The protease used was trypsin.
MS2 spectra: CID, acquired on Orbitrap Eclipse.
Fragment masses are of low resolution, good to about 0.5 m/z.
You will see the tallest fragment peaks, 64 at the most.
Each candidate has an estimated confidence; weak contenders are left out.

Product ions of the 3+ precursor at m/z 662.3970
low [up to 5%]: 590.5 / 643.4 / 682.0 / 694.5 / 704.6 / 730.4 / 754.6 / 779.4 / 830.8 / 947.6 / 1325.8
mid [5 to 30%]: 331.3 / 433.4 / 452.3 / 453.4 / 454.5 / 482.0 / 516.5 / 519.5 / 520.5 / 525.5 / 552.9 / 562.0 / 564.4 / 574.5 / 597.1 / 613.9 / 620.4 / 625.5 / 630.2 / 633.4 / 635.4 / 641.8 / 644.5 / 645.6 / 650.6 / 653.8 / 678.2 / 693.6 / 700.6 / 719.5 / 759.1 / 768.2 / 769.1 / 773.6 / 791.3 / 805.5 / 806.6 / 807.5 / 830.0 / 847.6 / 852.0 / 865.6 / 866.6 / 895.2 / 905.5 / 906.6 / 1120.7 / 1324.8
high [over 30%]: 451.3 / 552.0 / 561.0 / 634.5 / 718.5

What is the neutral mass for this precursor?
Subtract 1.00728 from the m/z and multiply the result by 3: 1984.169 Da.

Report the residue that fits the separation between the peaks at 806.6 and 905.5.
They sit 98.9 apart, and that matches valine (V) (residue mass 99.1).

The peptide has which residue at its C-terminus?
Lysine (K)

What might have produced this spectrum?
1. (tmtpro)-MSGLIVGSAFGPIK(tmtpro) - very high

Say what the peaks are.
331.3 = y3(2+) | 433.4 = y5(2+) or y1-18 | 451.3 = y1 | 452.3 = y1+i | 453.4 = b6(2+) | 482.0 = b7(2+) | 516.5 = b8-18(2+) | 525.5 = b8(2+) | 552.0 = b9-18(2+) | 561.0 = b9(2+) | 564.4 = y2 | 590.5 = y9(2+) | 625.5 = b10-18(2+) | 634.5 = b10(2+) | 643.4 = y3-18 | 644.5 = y3-17 | 718.5 = y4 | 719.5 = y4+i | 759.1 = b13-18(2+) | 768.2 = b13(2+) | 806.6 = b5 | 807.5 = b5+i | 847.6 = y5-18 | 865.6 = y5 | 866.6 = y5+i | 905.5 = b6 | 906.6 = b6+i | 1120.7 = b9 | 1324.8 = b11 | 1325.8 = b11+i

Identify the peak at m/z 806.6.
For m/z 806.6, the assignment is b5: the first 5 residues (MSGLI), charge 1+.

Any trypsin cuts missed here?
Missed sites: 0.

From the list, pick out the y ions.
y1, y2, y3, y4, y5 and y9.

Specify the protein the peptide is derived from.
General transcription factor 3C polypeptide 4 (GTF3C4, Q9UKN8), residues 328 to 341.